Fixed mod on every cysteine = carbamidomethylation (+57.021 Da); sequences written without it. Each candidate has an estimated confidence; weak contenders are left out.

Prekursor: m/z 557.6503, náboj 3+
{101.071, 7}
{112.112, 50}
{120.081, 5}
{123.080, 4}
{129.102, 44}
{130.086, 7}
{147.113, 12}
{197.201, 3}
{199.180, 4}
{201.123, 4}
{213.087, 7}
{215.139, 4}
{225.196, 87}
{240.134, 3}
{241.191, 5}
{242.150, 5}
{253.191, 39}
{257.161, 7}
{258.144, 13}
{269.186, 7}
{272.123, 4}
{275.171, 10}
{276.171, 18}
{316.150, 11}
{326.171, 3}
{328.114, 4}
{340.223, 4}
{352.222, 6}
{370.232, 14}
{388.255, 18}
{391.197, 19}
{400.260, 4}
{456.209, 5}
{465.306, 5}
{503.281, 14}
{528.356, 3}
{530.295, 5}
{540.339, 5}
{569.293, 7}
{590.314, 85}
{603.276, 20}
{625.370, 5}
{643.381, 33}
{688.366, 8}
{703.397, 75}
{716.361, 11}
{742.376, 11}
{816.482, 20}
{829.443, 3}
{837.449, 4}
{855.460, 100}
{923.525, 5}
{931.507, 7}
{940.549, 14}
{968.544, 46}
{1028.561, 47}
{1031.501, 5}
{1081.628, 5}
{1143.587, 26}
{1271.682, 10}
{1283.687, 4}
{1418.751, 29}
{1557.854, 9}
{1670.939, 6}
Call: [+26.0157]-LLFKDPDILSDLQK
How sure: 80%
Other possibilities: -
Observed mass: 1669.929 Da
Peak labels: 855.460 [b7], 225.196 [a2], 590.314 [y5], 703.397 [y6], 112.112 [a1], 1028.561 [y9], 968.544 [b8], 129.102 [y1-H2O], 253.191 [b2], 643.381 [b5], 1418.751 [y12], 1143.587 [y10], 816.482 [y7], 391.197 [int(FKD)], 276.171 [int(FK)], 388.255 [y3], 940.549 [a8], 503.281 [y4], 258.144 [y2-NH3], 147.113 [y1], 316.150 [int(LSD)], 275.171 [y2], 1271.682 [y11], 213.087 [int(DP)], 931.507 [y8], 101.071 [imm. Q], 257.161 [y2-H2O], 130.086 [y1-NH3], 1670.939 [precursor], 242.150 [int(LQ)], 625.370 [b5-H2O], 1081.628 [b9], 120.081 [imm. F], 456.209 [int(KDPD)], 837.449 [b7-H2O], 400.260 [b3], 201.123 [int(LS)], 1283.687 [b11], 328.114 [int(DPD)], 326.171 [int(PDI)], 528.356 [b4]

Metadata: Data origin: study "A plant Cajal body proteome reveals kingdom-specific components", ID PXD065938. Sample from Nicotiana benthamiana. The sample: material: leaf nuclear fractions and isolated Cajal bodies; extract: fluorescence-activated sorted nuclei and particles, crosslink reversed; method: label-free, Orbitrap Exploris 480, top20 HCD; pooled peak list. For digestion, trypsin was used. Fragments with a clear isotope pattern were recalculated as singly charged ions.